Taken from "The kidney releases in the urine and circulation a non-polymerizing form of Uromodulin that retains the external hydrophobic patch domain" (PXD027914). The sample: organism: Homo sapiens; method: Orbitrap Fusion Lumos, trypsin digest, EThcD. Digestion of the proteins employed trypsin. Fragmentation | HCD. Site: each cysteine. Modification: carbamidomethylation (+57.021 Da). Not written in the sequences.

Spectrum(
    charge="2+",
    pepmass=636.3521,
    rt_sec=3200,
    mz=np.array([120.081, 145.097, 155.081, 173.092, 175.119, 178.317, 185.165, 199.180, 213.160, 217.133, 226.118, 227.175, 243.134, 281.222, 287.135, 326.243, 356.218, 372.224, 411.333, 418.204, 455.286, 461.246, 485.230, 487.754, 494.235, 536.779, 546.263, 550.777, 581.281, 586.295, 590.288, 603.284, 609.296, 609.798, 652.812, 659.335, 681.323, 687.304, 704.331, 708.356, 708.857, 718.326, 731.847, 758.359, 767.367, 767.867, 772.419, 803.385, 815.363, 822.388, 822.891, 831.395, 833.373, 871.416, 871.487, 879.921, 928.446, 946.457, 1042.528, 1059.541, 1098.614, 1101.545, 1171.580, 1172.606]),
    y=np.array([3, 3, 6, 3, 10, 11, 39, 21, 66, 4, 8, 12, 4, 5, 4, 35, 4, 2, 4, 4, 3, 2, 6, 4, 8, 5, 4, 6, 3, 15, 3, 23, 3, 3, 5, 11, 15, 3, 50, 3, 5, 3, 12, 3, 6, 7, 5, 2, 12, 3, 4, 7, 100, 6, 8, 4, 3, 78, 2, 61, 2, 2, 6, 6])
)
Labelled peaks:
833.373: y_7
946.457: y_8
213.160: b_2
1059.541: y_9
704.331: y_6
185.165: a_2
326.243: b_3
603.284: y_5
199.180: int(LL-CO)
227.175: int(LL)
815.363: y_7-H2O
175.119: y_1
243.134: int(IE)
418.204: y_3
287.135: int(TGQ)
356.218: int(LIE)
546.263: y_4
928.446: y_8-H2O
687.304: y_6-NH3
Matches:
1. VLLIETGQQDR [fair]
2. VLLLETGQQDR [speculative]
These differ only by I and L, which have the same mass.
Likely interfering peptide: VETHNHPTAIAPFPGAATGSGGEIRDEGATGR, 5+, precursor 635.51. Ions: y_5 461.246, y_6 590.288, b_6 718.326, b_11 1171.580